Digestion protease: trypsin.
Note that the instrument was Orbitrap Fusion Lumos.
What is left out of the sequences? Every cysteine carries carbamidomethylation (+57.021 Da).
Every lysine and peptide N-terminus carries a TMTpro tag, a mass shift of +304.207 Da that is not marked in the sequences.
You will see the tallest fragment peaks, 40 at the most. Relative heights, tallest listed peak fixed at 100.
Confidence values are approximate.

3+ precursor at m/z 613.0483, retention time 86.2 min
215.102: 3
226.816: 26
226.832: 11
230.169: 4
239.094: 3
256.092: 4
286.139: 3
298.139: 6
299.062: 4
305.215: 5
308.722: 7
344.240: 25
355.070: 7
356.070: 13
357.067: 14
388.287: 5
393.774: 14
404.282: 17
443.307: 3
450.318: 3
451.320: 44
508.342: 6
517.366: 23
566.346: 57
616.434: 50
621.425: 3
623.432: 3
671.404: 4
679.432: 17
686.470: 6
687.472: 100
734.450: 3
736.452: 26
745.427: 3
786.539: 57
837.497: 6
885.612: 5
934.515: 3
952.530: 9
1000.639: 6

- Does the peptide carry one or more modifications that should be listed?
  No modification to report.

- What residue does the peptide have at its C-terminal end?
  Residue: lysine (K).

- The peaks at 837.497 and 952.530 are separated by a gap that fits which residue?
  The gap is 115.033, which matches aspartate (D), residue mass 115.027.

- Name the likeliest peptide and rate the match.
  VIVAVVDTGLDK
Est. probability: 99%

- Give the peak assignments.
  m/z 215.10: int VD
m/z 286.14: int GLD
m/z 305.22: cleaved tag
m/z 404.28: b1
m/z 451.32: y1
m/z 517.37: b2
m/z 566.35: y2
m/z 616.43: b3
m/z 679.43: y3
m/z 687.47: b4
m/z 736.45: y4
m/z 786.54: b5
m/z 837.50: y5
m/z 885.61: b6
m/z 934.52: y6-H2O
m/z 952.53: y6
m/z 1000.64: b7

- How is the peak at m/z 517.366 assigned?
  For m/z 517.366, the assignment is b2: the first 2 residues (VI), charge 1+.